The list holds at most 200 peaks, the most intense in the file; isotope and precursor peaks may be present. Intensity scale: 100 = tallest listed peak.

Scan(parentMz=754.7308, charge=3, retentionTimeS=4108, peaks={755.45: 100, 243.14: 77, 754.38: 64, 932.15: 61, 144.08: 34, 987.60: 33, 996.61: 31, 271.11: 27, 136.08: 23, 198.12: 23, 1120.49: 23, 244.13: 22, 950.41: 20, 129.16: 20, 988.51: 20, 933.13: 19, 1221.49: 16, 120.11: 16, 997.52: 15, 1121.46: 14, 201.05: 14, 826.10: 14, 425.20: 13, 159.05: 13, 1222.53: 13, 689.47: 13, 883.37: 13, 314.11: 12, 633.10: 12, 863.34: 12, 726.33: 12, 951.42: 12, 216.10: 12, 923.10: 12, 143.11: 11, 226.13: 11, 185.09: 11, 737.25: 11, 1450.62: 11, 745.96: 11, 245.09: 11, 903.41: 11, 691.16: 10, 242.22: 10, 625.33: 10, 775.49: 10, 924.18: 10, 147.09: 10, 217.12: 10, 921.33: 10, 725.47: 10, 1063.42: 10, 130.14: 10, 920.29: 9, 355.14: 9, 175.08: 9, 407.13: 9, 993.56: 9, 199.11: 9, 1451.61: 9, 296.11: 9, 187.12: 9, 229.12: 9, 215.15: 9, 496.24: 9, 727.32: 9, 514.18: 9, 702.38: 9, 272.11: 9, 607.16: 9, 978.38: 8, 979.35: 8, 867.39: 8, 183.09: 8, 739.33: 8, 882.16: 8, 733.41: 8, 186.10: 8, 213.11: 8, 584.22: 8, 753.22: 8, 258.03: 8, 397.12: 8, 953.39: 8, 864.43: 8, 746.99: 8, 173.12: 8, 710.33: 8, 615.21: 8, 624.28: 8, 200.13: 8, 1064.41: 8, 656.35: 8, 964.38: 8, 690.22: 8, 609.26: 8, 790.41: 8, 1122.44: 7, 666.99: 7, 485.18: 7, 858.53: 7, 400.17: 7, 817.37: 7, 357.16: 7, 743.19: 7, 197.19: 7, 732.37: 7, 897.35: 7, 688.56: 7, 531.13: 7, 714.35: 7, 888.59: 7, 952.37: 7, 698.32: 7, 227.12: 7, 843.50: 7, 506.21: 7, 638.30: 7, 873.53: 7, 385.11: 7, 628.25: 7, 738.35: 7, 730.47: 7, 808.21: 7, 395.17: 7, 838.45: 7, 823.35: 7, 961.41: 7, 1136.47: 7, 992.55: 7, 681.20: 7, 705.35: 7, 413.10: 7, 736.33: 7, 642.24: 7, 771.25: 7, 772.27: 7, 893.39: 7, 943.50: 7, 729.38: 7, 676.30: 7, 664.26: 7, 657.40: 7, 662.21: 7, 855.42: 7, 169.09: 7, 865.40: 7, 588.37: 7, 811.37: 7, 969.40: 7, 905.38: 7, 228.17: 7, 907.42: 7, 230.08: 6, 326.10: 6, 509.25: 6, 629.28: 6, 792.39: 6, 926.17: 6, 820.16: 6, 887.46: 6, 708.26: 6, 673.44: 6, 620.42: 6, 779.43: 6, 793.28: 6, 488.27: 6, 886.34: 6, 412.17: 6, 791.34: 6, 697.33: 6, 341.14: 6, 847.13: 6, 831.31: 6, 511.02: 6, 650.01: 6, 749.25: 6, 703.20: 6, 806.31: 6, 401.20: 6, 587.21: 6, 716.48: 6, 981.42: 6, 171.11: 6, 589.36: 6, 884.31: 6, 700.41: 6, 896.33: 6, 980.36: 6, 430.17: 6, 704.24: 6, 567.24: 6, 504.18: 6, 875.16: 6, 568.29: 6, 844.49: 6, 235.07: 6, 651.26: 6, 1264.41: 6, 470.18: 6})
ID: MREPLE[Carbamidomethyl]ALYGADGLRSIWK
Match confidence: 70%
Other possibilities: another sequence or form - 30%
Observed mass: 2261.171 Da
Peak labels: 136.08 [immonium Y], 147.09 [y1], 159.05 [immonium W], 271.11 [b2-17], 430.17 [y7^2+], 514.18 [b4], 689.47 [y5], 702.38 [b12^2+], 725.47 [y13^2+], 875.16 [y15^2+], 987.60 [y17^2+]

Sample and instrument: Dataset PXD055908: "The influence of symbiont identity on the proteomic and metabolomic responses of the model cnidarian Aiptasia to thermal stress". Sampled organism(s): Exaiptasia diaphana. Digestion of the proteins employed trypsin. Spectra from Orbitrap Fusion Lumos, fragmentation method HCD. Low-resolution MS/MS; allow 0.5 m/z on fragment masses.